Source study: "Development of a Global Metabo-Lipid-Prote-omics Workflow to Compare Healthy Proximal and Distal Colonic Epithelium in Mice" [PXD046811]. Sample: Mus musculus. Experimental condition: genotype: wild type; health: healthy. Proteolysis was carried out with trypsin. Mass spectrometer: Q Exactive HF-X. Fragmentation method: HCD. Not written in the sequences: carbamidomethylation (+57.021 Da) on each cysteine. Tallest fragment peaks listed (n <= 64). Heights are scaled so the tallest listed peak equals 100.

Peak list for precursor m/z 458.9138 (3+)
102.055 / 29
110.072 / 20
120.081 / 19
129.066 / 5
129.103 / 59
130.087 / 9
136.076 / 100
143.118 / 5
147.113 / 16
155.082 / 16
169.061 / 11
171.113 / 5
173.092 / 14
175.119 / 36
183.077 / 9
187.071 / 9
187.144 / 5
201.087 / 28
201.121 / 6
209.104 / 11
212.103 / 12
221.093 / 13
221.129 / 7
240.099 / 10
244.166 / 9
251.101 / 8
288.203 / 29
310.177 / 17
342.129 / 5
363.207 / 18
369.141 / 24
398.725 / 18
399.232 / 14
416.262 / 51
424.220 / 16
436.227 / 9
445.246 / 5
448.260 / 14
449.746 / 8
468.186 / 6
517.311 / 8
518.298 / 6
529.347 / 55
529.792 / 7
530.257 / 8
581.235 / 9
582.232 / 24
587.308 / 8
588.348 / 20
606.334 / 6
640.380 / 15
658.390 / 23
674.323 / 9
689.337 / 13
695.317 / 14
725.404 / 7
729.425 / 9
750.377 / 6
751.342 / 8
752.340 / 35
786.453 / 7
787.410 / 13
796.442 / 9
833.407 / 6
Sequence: KTFMALNHGLDK (60%); or something else (40%)
Peak labels: {"y1": 147.113, "y7": 796.442, "y7^2": 398.725, "y1-18": 129.103, "y1-17": 130.087, "imm(H)": 110.072, "imm(F)": 120.081}
Another precursor seems to contribute: EGAELQLR/2 at m/z 458.25, with y1 175.119, b2 187.071, y2 288.203, y3 416.262, y4 529.347, y5 658.390, y6 729.425